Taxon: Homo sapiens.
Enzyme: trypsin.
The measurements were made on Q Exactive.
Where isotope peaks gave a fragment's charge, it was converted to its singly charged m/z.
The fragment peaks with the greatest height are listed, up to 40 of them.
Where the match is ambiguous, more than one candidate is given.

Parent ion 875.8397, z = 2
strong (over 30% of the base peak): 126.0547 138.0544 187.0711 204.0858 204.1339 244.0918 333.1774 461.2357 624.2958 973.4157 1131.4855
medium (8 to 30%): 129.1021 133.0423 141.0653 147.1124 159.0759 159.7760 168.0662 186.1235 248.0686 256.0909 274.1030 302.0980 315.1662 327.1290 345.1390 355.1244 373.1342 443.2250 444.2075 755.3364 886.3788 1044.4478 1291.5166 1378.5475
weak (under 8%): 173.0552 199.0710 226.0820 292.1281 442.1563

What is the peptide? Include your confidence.
ADGESC[+57.0215]SASMMYQEGK
Reliability: near certain

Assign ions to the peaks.
129.1021 y1-H2O | 133.0423 C(cam) immonium | 147.1124 y1 | 159.0759 a2 | 173.0552 int. DG | 186.1235 y2-H2O | 187.0711 b2 | 204.1339 y2 | 226.0820 b3-H2O | 244.0918 b3 | 248.0686 int. SC[+57.0215] | 256.0909 int. GES-H2O | 274.1030 int. GES | 292.1281 int. YQ | 302.0980 int. DGE | 315.1662 y3-H2O | 333.1774 y3 | 345.1390 a4 | 355.1244 b4-H2O | 373.1342 b4 | 442.1563 b5-H2O | 443.2250 y4-H2O | 444.2075 y4-NH3 | 461.2357 y4 | 624.2958 y5 | 755.3364 y6 | 886.3788 y7 | 973.4157 y8 | 1044.4478 y9 | 1131.4855 y10 | 1291.5166 y11 | 1378.5475 y12

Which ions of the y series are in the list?
y1, y2, y3, y4, y5, y6, y7, y8, y9, y10, y11 and y12.

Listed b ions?
b2, b3 and b4.